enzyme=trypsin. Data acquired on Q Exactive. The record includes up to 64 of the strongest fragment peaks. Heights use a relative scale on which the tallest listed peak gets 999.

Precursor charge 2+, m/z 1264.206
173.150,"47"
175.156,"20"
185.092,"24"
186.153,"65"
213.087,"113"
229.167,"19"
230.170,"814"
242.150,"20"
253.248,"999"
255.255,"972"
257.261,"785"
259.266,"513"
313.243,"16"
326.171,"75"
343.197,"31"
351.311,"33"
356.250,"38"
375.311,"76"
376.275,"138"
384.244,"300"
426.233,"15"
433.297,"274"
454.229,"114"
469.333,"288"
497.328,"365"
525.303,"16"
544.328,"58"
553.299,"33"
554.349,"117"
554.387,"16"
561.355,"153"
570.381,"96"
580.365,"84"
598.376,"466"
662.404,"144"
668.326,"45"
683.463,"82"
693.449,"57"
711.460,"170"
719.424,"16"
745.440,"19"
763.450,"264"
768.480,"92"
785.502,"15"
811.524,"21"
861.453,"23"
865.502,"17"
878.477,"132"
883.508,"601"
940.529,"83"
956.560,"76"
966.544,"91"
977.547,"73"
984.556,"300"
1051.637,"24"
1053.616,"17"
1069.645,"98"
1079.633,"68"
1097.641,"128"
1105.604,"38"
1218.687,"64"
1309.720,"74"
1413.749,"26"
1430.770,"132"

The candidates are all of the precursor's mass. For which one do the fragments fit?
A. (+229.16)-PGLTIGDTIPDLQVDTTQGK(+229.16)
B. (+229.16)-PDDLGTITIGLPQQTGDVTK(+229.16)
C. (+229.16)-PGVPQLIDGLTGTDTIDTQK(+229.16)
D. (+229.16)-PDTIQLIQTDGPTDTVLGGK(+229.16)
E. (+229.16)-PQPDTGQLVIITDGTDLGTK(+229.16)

The answer is (+229.16)-PGLTIGDTIPDLQVDTTQGK(+229.16), option A. Count of matched b and y ions: 19 for A, 3 for B, 3 for C, 2 for D and 1 for E.

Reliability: confident, 98%
Peaks accounted for:
- internal PD-CO, 185.092
- internal PD, 213.087
- tag ion, 230.170
- internal LQ, 242.150
- internal IPD, 326.171
- a2, 356.250
- y1, 376.275
- b2, 384.244
- y2, 433.297
- internal PDLQ, 454.229
- a3, 469.333
- b3, 497.328
- y3-NH3, 544.328
- internal PDLQV, 553.299
- y3, 561.355
- a4, 570.381
- b4-H2O, 580.365
- b4, 598.376
- y4, 662.404
- internal PDLQVD, 668.326
- a5, 683.463
- b5-H2O, 693.449
- b5, 711.460
- y5-H2O, 745.440
- y5, 763.450
- b6, 768.480
- y6-NH3, 861.453
- b7-H2O, 865.502
- y6, 878.477
- b7, 883.508
- a8, 956.560
- b8-H2O, 966.544
- y7, 977.547
- b8, 984.556
- a9, 1069.645
- b9-H2O, 1079.633
- b9, 1097.641
- y8, 1105.604
- y9, 1218.687
- b11, 1309.720
- y11-NH3, 1413.749
- y11, 1430.770